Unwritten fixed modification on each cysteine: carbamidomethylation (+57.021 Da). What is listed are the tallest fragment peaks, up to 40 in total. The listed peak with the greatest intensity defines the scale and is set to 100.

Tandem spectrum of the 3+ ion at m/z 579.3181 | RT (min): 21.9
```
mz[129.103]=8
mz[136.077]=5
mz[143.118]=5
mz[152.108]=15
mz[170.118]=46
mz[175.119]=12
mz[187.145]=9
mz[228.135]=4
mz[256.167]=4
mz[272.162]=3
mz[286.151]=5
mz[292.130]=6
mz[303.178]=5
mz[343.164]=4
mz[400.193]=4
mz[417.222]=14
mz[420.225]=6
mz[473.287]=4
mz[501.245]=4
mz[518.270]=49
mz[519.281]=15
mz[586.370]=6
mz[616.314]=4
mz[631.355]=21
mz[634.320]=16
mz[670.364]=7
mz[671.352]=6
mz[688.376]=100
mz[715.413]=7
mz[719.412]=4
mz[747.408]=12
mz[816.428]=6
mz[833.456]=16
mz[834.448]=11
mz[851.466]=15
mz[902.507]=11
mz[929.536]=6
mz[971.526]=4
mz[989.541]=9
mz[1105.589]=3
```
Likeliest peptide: KYQVDLSK[hydroxyisobutyryl]GLTNQR [fairly high, 90%]
Mods: hydroxyisobutyrylation on K8; Formula: C75H126N22O25; Precursor error: +3.5 ppm; Observed mass: 1734.932 Da; Residues the ladder does not order: K1-Q3, V4-D5
Fragment annotation: Y immonium 136.077 | y1 175.119 | internal-QV 228.135 | internal-K[hydroxyisobutyryl]G 272.162 | y2-17 286.151 | internal-YQ 292.130 | y2 303.178 | internal-QVD 343.164 | y3-17 400.193 | y3 417.222 | b3 420.225 | y4-17 501.245 | y4 518.270 | b5-18 616.314 | y5 631.355 | b5 634.320 | y6-18 670.364 | y6-17 671.352 | y6 688.376 | a6 719.412 | b6 747.408 | b7-18 816.428 | y7 902.507 | y8-18 971.526 | y8 989.541 | b9 1105.589

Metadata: The sample analysed here came from Mus musculus. Digestion was done with trypsin. Instrument used: Q Exactive Plus. Fragmentation used: HCD.